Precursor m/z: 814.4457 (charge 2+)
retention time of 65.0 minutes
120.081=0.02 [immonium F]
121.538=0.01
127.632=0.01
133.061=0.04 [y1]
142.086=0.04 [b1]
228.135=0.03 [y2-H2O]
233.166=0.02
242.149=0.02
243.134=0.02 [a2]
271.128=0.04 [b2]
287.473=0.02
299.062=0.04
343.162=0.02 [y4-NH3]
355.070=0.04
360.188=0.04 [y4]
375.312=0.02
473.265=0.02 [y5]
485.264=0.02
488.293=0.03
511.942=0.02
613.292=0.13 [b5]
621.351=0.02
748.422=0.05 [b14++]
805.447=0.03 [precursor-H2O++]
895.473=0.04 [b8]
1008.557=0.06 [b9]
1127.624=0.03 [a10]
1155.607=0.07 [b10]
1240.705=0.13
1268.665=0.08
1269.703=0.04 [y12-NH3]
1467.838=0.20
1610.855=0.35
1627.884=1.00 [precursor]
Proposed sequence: (ac)-VEADRPGKLFIGGLN (99%)
PTMs: acetylation on the N-terminus
Formula: C73H118N20O22
Theoretical neutral mass: 1626.8730 Da
Mass error: +2.4 ppm
Intensity explained: 62%
Cleavages seen: 8 of 14
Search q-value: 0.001
Neutral mass: 1626.877 Da
Order taken from the database: A3-R5, P6-K8, G12-L14

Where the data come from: Taxon: Homo sapiens. Sample conditions: strain: SU-DIPG35; material: cultured cells; health: diffuse intrinsic pontine glioma; medium: tumor stem medium; extract: HLA-A2 peptide pull-down (BB7.2); method: Q Exactive Plus, nanoLC-MS/MS DDA. Proteolytic digestion was not part of the sample preparation.